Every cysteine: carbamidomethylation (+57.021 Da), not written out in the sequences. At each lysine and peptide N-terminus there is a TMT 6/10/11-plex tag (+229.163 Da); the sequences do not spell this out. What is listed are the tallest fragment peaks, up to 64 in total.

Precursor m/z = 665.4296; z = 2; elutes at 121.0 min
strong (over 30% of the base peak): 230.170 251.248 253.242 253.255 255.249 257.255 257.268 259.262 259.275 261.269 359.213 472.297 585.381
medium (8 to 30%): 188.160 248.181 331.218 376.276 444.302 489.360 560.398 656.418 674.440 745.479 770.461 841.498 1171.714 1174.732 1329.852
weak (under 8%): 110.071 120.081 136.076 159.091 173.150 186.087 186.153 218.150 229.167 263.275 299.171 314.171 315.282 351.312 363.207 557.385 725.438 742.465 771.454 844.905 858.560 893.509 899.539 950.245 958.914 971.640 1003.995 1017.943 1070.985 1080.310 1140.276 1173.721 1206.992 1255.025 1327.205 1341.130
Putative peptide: ELLANALK (secure)
Formula: C55[13C]8H110N12[15N]2O16 | Theoretical neutral mass: 1328.8433 Da | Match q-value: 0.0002 | Protein: Transcription elongation factor (MGAL_10B094385, A0A8B6FNQ5) | Position in protein: 155-162 | Organism: Mytilus galloprovincialis
Explained peaks: y1 (376.276); y2 (489.360); y3 (560.398); y4 (674.440); y5 (745.479); y6 (858.560); y7 (971.640); b1 (359.213); b2 (472.297); b3 (585.381); b4 (656.418); b5 (770.461); b6 (841.498); a1 (331.218); a2 (444.302); a3 (557.385); a5 (742.465); precursor (1329.852); int(LAN) (299.171); tag ion (230.170)

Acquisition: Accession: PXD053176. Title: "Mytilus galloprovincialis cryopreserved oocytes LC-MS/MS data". Sample organism: Mytilus galloprovincialis. The digesting enzyme was trypsin. Analysis was carried out on LTQ Orbitrap Elite.